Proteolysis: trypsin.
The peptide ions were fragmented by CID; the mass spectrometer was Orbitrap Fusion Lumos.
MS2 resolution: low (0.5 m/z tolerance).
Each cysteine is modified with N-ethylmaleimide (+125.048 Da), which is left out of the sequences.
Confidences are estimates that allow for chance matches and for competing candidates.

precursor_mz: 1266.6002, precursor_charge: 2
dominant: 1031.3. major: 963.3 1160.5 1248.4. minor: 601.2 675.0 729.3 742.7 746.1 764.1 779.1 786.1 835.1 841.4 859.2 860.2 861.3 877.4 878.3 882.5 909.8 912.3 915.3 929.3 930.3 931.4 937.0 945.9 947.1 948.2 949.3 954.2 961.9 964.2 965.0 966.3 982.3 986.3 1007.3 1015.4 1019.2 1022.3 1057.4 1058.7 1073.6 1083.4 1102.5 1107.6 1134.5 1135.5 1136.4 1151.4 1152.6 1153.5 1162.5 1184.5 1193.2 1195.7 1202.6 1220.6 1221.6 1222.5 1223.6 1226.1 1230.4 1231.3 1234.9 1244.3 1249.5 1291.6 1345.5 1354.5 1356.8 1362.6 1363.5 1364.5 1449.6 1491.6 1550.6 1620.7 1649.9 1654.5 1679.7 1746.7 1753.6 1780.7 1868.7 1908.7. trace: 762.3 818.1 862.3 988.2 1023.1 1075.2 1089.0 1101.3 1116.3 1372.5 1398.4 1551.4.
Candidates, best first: {"FYAIEGATETSAMSSAEGQVQNLK": "99%"}
Modified residues: none
Theoretical neutral mass: 2531.1850 Da
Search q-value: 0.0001
Residues the ladder does not order: Y2-E5, G6-A7, S15-A16, V20-K24
Identified fragments: 601.2 y5 | 729.3 y6 | 915.3 y8 | 1073.6 y10 | 1160.5 y11 | 1291.6 y12 | 1362.6 y13 | 1449.6 y14 | 1550.6 y15 | 1679.7 y16 | 1780.7 y17 | 1908.7 y19 | 1193.2 y23(2+) | 982.3 b9 | 1083.4 b10 | 1372.5 b13 | 1746.7 b17 | 1345.5 y13-NH3 | 1354.5 b13-H2O | 1363.5 y13+i | 1551.4 y15+i